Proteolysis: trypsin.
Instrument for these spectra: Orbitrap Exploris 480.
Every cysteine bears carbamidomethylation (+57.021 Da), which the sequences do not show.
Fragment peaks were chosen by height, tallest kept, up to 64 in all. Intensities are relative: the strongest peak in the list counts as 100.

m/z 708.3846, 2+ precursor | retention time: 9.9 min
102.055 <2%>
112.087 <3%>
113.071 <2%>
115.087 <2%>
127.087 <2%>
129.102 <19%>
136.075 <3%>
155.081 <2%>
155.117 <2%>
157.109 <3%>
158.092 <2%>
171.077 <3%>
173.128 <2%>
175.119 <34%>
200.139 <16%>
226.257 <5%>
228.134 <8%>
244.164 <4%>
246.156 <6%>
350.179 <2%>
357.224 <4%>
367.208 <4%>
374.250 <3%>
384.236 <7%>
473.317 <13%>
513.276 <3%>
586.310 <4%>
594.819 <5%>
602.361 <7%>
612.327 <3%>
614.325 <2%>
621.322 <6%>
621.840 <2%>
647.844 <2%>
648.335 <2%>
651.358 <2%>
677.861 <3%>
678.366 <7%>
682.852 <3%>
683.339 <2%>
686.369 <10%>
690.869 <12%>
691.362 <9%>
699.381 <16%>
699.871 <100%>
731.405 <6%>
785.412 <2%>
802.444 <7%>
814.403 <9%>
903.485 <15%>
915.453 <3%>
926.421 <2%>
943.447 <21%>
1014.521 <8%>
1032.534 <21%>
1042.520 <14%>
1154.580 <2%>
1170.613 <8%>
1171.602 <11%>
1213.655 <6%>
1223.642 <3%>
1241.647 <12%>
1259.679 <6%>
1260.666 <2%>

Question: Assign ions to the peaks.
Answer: 175.12 y1 +R | 246.16 y2 +A | 374.25 y3 +K | 473.32 y4 +V | 602.36 y5 +E | 731.41 y6 +E | 802.44 y7 +A | 903.49 y8 +T | 1032.53 y9 +E | 594.82 y10^2+ +R | 651.36 y11^2+ +L | 228.13 b2 +NL | 384.24 b3 +R | 513.28 b4 +E | 614.33 b5 +T | 814.40 b7 +AE | 943.45 b8 +E | 1042.52 b9 +V | 1170.61 b10 +K | 1241.65 b11 +A | 621.32 b11^2+ | 157.11 y1-H2O | 158.09 y1-NH3 | 357.22 y3-NH3 | 785.41 y7-NH3 | 1014.52 y9-H2O | 1171.60 y10-NH3 | 586.31 y10-NH3^2+ | 367.21 b3-NH3 | 926.42 b8-NH3 | 1223.64 b11-H2O | 612.33 b11-H2O^2+ | 200.14 a2 | 915.45 a8 | 1213.66 a11 | 699.38 prec-H2O^2+ | 699.87 prec-NH3^2+ | 102.06 immonium E | 112.09 immonium R-NH3

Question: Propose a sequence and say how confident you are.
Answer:
  NLRETAEEVKAR - 0.99

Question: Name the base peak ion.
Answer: m/z 699.871 is labelled prec-NH3^2+, which refers to the whole peptide after loss of ammonia.

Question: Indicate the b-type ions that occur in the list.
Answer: b2, b3, b4, b5, b7, b8, b9, b10 and b11.

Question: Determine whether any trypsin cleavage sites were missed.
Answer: 2, C-terminal to R3 and K10.

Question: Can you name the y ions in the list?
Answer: y1, y2, y3, y4, y5, y6, y7, y8, y9, y10 and y11.